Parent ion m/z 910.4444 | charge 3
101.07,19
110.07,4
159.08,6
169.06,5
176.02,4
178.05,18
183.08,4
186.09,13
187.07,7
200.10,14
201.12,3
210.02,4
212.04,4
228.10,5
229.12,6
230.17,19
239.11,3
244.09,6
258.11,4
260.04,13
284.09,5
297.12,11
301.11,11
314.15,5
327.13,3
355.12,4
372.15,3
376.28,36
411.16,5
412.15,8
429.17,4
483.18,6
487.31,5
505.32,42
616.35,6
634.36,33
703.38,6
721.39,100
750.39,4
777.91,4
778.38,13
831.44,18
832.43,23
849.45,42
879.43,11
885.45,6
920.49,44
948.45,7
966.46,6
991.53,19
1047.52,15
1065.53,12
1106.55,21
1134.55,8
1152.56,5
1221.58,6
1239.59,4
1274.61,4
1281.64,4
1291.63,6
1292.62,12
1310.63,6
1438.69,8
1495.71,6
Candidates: {"LDQGNLHTSVSSAQGQDAAQSEEK[+229.1629]": "confident, 99%"}
Elemental formula: C108[13C]4H182N33[15N]O45
Bond coverage: 18 of 23
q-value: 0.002
Protein: Cornulin (CRNN, Q9UBG3)
Labelled peaks:
101.07,19 [Q immonium]
110.07,4 [H immonium]
159.08,6 [int SA]
169.06,5 [unknown]
176.02,4 [unknown]
178.05,18 [unknown]
183.08,4 [unknown]
186.09,13 [int QG]
187.07,7 [int DA]
200.10,14 [int AQ]
201.12,3 [a2]
210.02,4 [unknown]
212.04,4 [unknown]
228.10,5 [unknown]
229.12,6 [b2]
230.17,19 [cleaved tag]
239.11,3 [int HT]
244.09,6 [int DQ]
258.11,4 [int DAA]
260.04,13 [unknown]
284.09,5 [unknown]
297.12,11 [unknown]
301.11,11 [int DQG]
314.15,5 [int QGQ]
327.13,3 [unknown]
355.12,4 [unknown]
372.15,3 [int GQDA]
376.28,36 [y1]
411.16,5 [unknown]
412.15,8 [unknown]
429.17,4 [int QGQD]
483.18,6 [unknown]
487.31,5 [y2-H2O]
505.32,42 [y2]
616.35,6 [y3-H2O]
634.36,33 [y3]
703.38,6 [y4-H2O]
721.39,100 [y4]
750.39,4 [a7]
777.91,4 [unknown]
778.38,13 [b7]
831.44,18 [y5-H2O]
832.43,23 [y5-NH3]
849.45,42 [y5]
879.43,11 [b8]
885.45,6 [unknown]
920.49,44 [y6]
948.45,7 [b9-H2O]
966.46,6 [b9]
991.53,19 [y7]
1047.52,15 [b10-H2O]
1065.53,12 [b10]
1106.55,21 [y8]
1134.55,8 [b11-H2O]
1152.56,5 [b11]
1221.58,6 [b12-H2O]
1239.59,4 [b12]
1274.61,4 [y10-NH3]
1281.64,4 [unknown]
1291.63,6 [y10]
1292.62,12 [b13-H2O]
1310.63,6 [b13]
1438.69,8 [b14]
1495.71,6 [b15]

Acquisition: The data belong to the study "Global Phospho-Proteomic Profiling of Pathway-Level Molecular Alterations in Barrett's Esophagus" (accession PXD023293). Species: Homo sapiens. Proteins were cut into peptides with trypsin. Spectra from Q Exactive HF-X. Processing: isotope clusters collapsed and converted to charge 1; other peaks left as measured.